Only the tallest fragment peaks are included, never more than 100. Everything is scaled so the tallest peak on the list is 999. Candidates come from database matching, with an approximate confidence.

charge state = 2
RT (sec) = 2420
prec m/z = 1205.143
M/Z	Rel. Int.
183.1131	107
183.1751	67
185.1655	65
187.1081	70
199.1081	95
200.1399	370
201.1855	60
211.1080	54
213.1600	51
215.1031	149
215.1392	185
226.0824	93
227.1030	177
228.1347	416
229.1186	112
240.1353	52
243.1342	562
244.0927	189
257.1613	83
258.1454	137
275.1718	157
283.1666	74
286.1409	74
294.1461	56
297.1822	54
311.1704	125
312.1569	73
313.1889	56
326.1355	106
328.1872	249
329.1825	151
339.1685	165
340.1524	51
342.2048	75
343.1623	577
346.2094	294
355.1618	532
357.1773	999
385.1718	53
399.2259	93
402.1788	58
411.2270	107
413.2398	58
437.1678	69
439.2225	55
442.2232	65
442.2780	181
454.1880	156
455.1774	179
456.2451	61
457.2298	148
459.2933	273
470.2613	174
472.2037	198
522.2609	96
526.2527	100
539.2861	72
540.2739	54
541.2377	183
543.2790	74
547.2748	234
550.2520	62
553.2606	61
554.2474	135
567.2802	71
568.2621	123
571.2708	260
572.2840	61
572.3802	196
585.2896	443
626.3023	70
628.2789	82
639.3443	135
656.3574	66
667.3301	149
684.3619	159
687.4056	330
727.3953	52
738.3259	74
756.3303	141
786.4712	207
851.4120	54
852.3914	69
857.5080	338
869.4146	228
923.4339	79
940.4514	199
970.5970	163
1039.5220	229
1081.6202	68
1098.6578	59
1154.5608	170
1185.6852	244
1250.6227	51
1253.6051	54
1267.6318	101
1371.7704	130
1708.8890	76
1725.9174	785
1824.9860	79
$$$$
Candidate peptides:
#1 LENIDVPEQWSQLAVDILAQK	firm
Molecular formula: C108H173N27O35
Calculated monoisotopic mass: 2408.2587 Da
Matched intensity: 69%
Organism: Nitrospira moscoviensis
Residues the ladder does not order: L1-E2, P7-Q9, Q20-K21
Ion assignments:
* 357.1773 = b_3
* 1725.9174 = y_15
* 343.1623 = int NID
* 243.1342 = b_2
* 355.1618 = int PEQ
* 585.2896 = b_5
* 228.1347 = int NI
* 200.1399 = int NI-CO
* 857.5080 = y_8
* 687.4056 = y_6
* 346.2094 = y_3
* 459.2933 = y_4
* 328.1872 = int IDV
* 1185.6852 = y_11
* 786.4712 = y_7
* 472.2037 = int ENID
* 572.3802 = y_5
* 244.0927 = int EN
* 215.1392 = a_2
* 541.2377 = int PEQW
* 227.1030 = int PE
* 470.2613 = b_4
* 339.1685 = b_3-H2O
* 970.5970 = y_9
* 684.3619 = b_6
* 275.1718 = y_2
* 329.1825 = a_3
* 667.3301 = b_6-NH3
* 215.1031 = int DV
* 756.3303 = int PEQWSQ
* 258.1454 = y_2-NH3
* 1371.7704 = y_12
* 568.2621 = b_5-NH3
* 229.1186 = int ID
* 199.1081 = int PE-CO
* 226.0824 = int EN-H2O
* 399.2259 = int LAVD
* 257.1613 = y_2-H2O
* 1824.9860 = y_16
* 1708.8890 = y_15-NH3
* 342.2048 = int DIL
* 286.1409 = int AVD
* 312.1569 = int DVP
* 567.2802 = b_5-H2O
* 187.1081 = int DV-CO
* 1081.6202 = y_10-NH3
* 1098.6578 = y_10
* 402.1788 = int QWS
* 413.2398 = int DILA
* 313.1889 = int QLA
* 340.1524 = b_3-NH3

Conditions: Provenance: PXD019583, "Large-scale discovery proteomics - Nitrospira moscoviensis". The sample material stems from Nitrospira moscoviensis. Conditions of this sample: strain: M-1; genome: NZ_CP011801.1; material: cells; medium: NOB mineral salts medium with nitrite; setting: membrane bioreactor, steady state; extract: membrane protein fraction (DDM solubilised). Protein digestion was performed with trypsin. Which instrument? Q Exactive.